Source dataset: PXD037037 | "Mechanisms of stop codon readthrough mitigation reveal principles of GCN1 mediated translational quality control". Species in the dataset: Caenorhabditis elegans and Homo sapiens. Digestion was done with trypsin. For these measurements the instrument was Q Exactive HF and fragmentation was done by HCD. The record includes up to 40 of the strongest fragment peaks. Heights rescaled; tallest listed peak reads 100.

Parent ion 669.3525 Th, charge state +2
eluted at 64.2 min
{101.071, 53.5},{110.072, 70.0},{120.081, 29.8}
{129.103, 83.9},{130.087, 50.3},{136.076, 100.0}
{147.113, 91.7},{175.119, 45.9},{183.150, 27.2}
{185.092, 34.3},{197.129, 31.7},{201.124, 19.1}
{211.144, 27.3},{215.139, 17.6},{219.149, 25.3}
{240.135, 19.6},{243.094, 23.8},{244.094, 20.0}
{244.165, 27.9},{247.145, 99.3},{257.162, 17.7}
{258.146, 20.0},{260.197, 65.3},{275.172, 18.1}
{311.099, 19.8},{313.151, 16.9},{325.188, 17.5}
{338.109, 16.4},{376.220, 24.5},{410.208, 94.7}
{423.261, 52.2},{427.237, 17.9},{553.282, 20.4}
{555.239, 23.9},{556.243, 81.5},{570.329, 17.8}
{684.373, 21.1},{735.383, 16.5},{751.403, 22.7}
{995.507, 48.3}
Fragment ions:
  101.071 imm. Q
  129.103 y1-H2O
  130.087 y1-NH3
  136.076 imm. Y
  147.113 y1
  197.129 b2-H2O
  215.139 b2
  325.188 b3-H2O
  553.282 y10-H2O²⁺
  735.383 y7
  995.507 y9
Shortlist:
1) ITQPYSSEALTK	probable
Modifications: none
Formula: C59H96N14O21
Monoisotopic mass: 1336.6874 Da
Precursor error: +2.2 ppm
Intensity explained: 35%
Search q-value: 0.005
Observed mass: 1336.690 Da
Residues whose order the peaks leave open: I1-T2, P4-Y5, S6-T11